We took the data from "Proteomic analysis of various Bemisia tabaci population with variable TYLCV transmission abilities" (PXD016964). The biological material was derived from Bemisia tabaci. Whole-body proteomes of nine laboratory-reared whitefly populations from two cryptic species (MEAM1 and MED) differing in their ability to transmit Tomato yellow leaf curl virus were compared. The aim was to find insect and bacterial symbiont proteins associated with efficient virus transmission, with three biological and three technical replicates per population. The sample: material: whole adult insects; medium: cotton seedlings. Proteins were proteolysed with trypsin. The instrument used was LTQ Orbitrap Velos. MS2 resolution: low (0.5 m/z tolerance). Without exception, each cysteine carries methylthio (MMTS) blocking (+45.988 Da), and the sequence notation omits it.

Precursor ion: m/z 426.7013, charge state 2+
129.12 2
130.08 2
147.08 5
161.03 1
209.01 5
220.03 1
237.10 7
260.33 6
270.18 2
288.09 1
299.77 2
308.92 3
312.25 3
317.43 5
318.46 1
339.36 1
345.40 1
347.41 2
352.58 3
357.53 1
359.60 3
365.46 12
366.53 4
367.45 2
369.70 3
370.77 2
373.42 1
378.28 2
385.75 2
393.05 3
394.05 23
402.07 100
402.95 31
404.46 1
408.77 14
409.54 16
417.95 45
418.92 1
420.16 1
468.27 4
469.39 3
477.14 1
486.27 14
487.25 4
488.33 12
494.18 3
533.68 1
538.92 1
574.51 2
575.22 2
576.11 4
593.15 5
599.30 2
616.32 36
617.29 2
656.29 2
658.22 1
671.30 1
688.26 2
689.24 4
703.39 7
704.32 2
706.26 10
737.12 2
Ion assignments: 147.08 is y1 +K, 260.33 is y2 +L, 488.33 is y4 +EV, 616.32 is y5 +Q, 703.39 is y6 +S, 237.10 is b2 +CS, 494.18 is b4 +QE, 593.15 is b5 +V, 706.26 is b6 +L, 599.30 is y5-NH3, 576.11 is b5-NH3, 688.26 is b6-H2O, 689.24 is b6-NH3, 209.01 is a2, 417.95 is prec-H2O^2+, 617.29 is y5 M+1, 704.32 is y6 M+1
Candidate: CSQEVLK
Conf.: 99%
Other contenders: none
Mods: only the fixed ones | Molecular formula: C34H61N9O12S2 | Calculated monoisotopic mass: 851.3881 Da | Mass error: -0.1 ppm | Explained intensity: 35% | Bonds covered: 6 of 6 | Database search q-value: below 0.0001 | Observed mass: 851.388 Da | Order taken from the database: none